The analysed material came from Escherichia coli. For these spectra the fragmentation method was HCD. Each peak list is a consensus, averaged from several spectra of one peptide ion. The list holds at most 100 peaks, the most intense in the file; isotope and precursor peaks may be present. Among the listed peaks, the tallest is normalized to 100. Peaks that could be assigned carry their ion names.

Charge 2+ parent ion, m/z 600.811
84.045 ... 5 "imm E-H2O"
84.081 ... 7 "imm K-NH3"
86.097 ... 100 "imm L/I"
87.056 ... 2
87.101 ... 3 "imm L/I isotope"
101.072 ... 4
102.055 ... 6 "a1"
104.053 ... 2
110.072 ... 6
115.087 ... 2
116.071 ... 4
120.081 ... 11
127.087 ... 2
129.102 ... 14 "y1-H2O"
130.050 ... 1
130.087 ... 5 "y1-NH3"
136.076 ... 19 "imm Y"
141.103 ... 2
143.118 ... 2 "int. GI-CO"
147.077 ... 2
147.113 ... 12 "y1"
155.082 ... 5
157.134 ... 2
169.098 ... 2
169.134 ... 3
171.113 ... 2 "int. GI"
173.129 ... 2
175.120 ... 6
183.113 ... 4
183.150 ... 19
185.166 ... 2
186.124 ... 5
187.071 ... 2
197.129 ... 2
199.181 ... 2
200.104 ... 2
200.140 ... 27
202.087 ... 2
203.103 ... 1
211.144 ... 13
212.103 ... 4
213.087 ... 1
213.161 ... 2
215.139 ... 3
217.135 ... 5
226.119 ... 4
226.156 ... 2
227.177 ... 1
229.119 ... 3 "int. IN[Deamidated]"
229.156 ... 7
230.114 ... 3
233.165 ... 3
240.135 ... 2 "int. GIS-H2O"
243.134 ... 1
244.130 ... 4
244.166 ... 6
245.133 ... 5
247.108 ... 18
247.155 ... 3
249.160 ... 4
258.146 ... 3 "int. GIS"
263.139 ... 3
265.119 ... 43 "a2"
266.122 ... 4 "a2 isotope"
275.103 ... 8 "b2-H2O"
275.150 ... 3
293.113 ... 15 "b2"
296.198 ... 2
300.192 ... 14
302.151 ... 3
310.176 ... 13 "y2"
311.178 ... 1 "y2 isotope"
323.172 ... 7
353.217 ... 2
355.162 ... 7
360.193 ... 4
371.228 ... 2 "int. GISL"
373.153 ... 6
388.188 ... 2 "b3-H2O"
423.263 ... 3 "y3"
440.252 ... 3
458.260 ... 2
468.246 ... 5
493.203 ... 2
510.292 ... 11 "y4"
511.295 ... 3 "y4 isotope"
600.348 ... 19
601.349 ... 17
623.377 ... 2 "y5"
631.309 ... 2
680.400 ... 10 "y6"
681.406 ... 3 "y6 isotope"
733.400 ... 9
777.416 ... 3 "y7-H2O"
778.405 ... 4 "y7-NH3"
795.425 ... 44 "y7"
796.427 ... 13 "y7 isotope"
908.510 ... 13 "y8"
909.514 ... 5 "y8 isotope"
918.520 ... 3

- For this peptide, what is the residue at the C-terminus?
  K = lysine.

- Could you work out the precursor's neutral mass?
  (m/z − 1.00728) × 2 = 1199.607 Da.

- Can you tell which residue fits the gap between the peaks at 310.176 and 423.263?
  The spacing comes out at 113.087. That corresponds to leucine or isoleucine (L/I), residue mass 113.084.

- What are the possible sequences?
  {"EYIN[Deamidated]GISLYK": "secure"}